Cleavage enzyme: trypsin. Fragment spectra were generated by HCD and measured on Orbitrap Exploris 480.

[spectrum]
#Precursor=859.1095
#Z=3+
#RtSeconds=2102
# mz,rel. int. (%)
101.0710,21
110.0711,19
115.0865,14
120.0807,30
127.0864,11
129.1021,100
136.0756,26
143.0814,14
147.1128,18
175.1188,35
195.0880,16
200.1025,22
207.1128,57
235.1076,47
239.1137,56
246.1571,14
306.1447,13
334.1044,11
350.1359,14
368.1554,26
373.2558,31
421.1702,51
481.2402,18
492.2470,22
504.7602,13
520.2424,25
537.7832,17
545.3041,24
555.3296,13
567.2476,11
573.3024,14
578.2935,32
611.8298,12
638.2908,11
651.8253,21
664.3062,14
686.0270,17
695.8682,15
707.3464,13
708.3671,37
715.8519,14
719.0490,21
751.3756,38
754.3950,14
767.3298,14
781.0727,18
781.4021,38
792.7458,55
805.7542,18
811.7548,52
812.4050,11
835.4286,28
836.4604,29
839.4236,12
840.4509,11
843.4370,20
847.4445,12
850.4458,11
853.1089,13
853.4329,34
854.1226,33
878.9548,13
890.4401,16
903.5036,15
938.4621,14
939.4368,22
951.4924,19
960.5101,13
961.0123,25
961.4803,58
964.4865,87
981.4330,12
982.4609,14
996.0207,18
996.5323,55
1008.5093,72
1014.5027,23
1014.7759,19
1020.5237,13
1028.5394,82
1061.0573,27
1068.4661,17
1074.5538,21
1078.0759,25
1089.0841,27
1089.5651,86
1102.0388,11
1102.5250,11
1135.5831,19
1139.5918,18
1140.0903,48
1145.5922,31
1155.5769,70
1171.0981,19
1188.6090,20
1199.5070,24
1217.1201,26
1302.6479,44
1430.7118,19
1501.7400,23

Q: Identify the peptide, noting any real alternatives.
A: AYADVKGNAAIAQFFGDKYGDVVR
Match probability: 0.90

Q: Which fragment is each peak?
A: 964.4865 = y18++; 1028.5394 = y19++; 1008.5093 = y9; 1155.5769 = y10; 961.4803 = b10; 207.1128 = a2; 421.1702 = b4; 235.1076 = b2; 1302.6479 = y11; 751.3756 = y13++; 781.4021 = y22+++ isotope; 708.3671 = y6; 175.1188 = y1; 853.4329 = precursor-NH3+++; 578.2935 = y10++; 373.2558 = y3; 1145.5922 = b12; 120.0807 = imm(F); 836.4604 = y7; 835.4286 = y23+++; 136.0756 = imm(Y); 1078.0759 = y20++; 520.2424 = b5; 545.3041 = y5; 1501.7400 = y13; 492.2470 = a5; 200.1025 = AQ internal; 101.0710 = imm(Q); 1074.5538 = b11; 651.8253 = y11++; 843.4370 = y15++; 1171.0981 = y22++; 951.4924 = y8; 1135.5831 = y21++; 1430.7118 = y12; 781.0727 = y22+++; 481.2402 = b10++; 537.7832 = b11++; 890.4401 = b9; 573.3024 = b12++; 350.1359 = YAD internal; 143.0814 = AA internal; 115.0865 = AA-CO internal; 715.8519 = y12++; 504.7602 = y9++; 853.1089 = precursor-H2O+++; 707.3464 = y12-NH3++; 306.1447 = b3; 878.9548 = y16++; 1102.0388 = b21++